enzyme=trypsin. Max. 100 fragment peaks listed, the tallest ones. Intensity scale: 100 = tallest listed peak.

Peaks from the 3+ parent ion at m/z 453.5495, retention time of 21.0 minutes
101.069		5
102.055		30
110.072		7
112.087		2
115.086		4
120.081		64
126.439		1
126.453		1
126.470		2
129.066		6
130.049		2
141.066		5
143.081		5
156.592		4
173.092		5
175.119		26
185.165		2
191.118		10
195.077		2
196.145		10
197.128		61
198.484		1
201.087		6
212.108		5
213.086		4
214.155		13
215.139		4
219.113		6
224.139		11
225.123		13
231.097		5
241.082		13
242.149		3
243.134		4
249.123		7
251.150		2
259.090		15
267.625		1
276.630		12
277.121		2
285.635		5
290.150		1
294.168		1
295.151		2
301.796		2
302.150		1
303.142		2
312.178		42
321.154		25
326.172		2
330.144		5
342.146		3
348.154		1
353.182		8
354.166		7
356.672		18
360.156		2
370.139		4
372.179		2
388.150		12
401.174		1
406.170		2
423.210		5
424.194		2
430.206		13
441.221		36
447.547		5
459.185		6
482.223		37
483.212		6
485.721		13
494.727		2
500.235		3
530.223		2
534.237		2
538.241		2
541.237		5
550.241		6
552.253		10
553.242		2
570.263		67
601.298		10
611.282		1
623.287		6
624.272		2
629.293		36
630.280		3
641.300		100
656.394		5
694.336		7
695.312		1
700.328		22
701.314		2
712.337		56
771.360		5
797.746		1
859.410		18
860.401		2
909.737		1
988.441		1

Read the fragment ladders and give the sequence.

The precursor's neutral mass is 1357.627 Da, given m/z 453.5495 and charge 3+.

y series, reading in from the C-terminus, initial value water plus a proton (19.018):
y1 175.119: +156.101 = R
y2 312.178: +137.059 = H
y3 441.221: +129.043 = E
y4 570.263: +129.042 = E
y5 641.300: +71.037 = A
y6 712.337: +71.037 = A
y7 859.410: +147.073 = F
y8 988.441: +129.031 = E
Step from the last y ion to MH+: 370.19 = a gap (residues unknown)

b series, read from the N-terminus, starting from a proton (1.007):
b2 242.149: +241.142 = possibly L/I + Q
b4 500.235: +258.086 = a mass that would fit E + E

From b 242.149, y 988.441 and the neutral mass: 129.05 = E

So far the sequence reads (241.142 Da)EEFAAEEHR, with masses in place of the unread parts.

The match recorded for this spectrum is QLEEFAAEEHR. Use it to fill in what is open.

241.142 Da is QL, whose residues add up to 241.143.
Peptide mass: 1357.626 Da (calculated).

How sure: 0.99
Fragment ions: y5 at 641.30, y4 at 570.26, immonium F at 120.08, y6 at 712.34, y2 at 312.18, b4-H2O at 482.22, b5-H2O at 629.29, y3 at 441.22, immonium E at 102.06, y1 at 175.12, y5++ at 321.15, b6-H2O at 700.33, y7 at 859.41, y6++ at 356.67, int. EE at 259.09, int. EE-H2O at 241.08, b2-NH3 at 225.12, a2 at 214.16, y8-H2O++ at 485.72, y7++ at 430.21, y4-H2O++ at 276.63, b2-H2O at 224.14, int. FA-CO at 191.12, y4-H2O at 552.25, b3-H2O at 353.18, b3-NH3 at 354.17, immonium H at 110.07, int. FA at 219.11, y5-H2O at 623.29, b4-NH3 at 483.21, int. AE at 201.09, y9-H2O++ at 550.24, int. EE-CO at 231.10, y3-H2O++ at 212.11, y3-H2O at 423.21, int. AA at 143.08, b7-H2O at 771.36, y4++ at 285.64, int. AE-CO at 173.09, a1 at 101.07, p-H2O+++ at 447.55, int. EFA-H2O at 330.14, int. AA-CO at 115.09, int. LE at 243.13, y2++ at 156.59, int. LE-CO at 215.14, b4 at 500.24, b2 at 242.15, b5-NH3 at 630.28, y4-NH3 at 553.24, y5-NH3 at 624.27, b6-NH3 at 701.31, immonium R-NH3 at 112.09, y8++ at 494.73, y4-NH3++ at 277.12, y3-NH3 at 424.19, y2-NH3 at 295.15, int. LEE at 372.18, y8 at 988.44, int. FAA at 290.15, int. EFA at 348.15, y2-H2O at 294.17, y6-NH3 at 695.31